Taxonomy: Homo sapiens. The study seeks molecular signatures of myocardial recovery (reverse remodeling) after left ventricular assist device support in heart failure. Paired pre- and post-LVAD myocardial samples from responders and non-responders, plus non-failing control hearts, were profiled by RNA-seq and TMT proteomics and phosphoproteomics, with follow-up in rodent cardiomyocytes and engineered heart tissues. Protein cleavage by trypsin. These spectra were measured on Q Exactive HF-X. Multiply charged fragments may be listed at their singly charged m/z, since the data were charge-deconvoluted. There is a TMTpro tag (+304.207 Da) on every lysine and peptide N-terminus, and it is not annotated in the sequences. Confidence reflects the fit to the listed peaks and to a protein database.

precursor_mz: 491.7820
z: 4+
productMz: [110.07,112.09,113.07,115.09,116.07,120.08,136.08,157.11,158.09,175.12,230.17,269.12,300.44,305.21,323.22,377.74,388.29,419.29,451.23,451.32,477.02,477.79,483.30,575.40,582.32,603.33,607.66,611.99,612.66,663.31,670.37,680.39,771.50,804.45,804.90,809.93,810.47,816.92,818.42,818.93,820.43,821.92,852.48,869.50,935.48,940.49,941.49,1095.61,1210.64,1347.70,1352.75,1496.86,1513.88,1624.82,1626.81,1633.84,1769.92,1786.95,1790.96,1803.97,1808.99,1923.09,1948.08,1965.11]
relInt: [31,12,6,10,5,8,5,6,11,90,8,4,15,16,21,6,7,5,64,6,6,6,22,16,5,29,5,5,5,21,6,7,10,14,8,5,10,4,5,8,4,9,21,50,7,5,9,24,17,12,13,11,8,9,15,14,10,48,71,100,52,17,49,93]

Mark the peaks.
175.12	y1 +R
451.23	y3 +FE
663.31	y5 +PD
1095.61	y6 +K
1210.64	y7 +D
1347.70	y8 +H
377.74	b3(2+) +RRH
869.50	b4 +D
1513.88	b7 +KPD
157.11	y1-18
158.09	y1-17
852.48	b4-17
1496.86	b7-17
110.07	imm H
112.09	imm R-17
120.08	imm F
305.21	intact tag

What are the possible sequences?
RRHDKPDFER 0.99

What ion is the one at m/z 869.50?
What appears at m/z 869.50 is b4, namely the first 4 residues (RRHD), charge 1+.